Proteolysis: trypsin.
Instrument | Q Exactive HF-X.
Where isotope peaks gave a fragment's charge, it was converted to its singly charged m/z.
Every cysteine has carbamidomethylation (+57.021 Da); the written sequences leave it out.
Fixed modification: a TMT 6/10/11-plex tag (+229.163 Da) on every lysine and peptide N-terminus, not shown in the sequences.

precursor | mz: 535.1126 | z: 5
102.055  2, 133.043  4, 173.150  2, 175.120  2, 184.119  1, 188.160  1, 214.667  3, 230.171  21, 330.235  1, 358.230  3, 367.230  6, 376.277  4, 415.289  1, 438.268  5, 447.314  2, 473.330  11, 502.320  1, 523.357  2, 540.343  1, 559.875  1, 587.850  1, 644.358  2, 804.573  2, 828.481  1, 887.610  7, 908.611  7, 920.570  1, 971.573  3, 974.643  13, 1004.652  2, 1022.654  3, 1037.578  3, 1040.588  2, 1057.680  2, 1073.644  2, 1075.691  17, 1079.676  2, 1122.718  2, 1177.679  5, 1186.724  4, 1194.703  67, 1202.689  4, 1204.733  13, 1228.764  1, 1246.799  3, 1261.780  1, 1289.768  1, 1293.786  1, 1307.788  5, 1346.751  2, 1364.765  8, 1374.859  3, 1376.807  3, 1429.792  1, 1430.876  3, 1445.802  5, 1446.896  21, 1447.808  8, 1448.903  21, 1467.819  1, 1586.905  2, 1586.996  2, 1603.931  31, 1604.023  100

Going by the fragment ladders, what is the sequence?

The neutral mass calculated from the precursor m/z 535.1126 and charge 5+ is 2670.527 Da.

y fragments, read from the C-terminus, starting with one water and one proton (19.018):
y1 376.277: +357.259 = K(+229.16)
y2 473.330: +97.053 = P
y4 887.610: +414.280 = possibly G + K(+229.16)
y5 974.643: +87.033 = S
y6 1075.691: +101.048 = T
y7 1204.733: +129.042 = E
y8 1364.765: +160.032 = C(+57.02)
From the end of the y ladder to the whole peptide (MH+): 1306.77 = unidentified residues

With a proton (1.007) as the starting point, the b ladder from the N-terminus reads:
b1 367.230: +366.223 = H with the terminal +229.16
b2 438.268: +71.038 = A
b4 908.611: +470.343 = possibly K(+229.16) + L/I
b5 1022.654: +114.043 = N
b6 1079.676: +57.022 = G
b7 1194.703: +115.027 = D
b8 1307.788: +113.085 = L/I
b9 1467.819: +160.031 = C(+57.02)

Result: HA(470.343 Da)NGDLCETS(414.280 Da)PK, incomplete where a mass is shown. L is written for L/I.

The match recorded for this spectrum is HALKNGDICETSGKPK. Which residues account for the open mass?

LK[TMT6plex] weighs 470.342, for the gap of 470.343.
GK[TMT6plex] weighs 414.279, for the gap of 414.280.
Total: 2670.530 Da calculated, 2670.527 Da from the precursor.

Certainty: confident
Peak assignments: 376.277 -> y1; 473.330 -> y2; 887.610 -> y4; 974.643 -> y5; 1075.691 -> y6; 1204.733 -> y7; 1364.765 -> y8; 367.230 -> b1; 184.119 -> b1²⁺; 438.268 -> b2; 908.611 -> b4; 1022.654 -> b5; 1079.676 -> b6; 540.343 -> b6²⁺; 1194.703 -> b7; 1307.788 -> b8; 1467.819 -> b9; 1057.680 -> y6-H2O; 1186.724 -> y7-H2O; 1346.751 -> y8-H2O; 1004.652 -> b5-H2O; 1177.679 -> b7-NH3; 1289.768 -> b8-H2O; 523.357 -> a3; 415.289 -> int. GK; 502.320 -> int. SGK; 644.358 -> int. KNGD; 102.055 -> imm. E; 133.043 -> imm. C(cam); 230.171 -> tag ion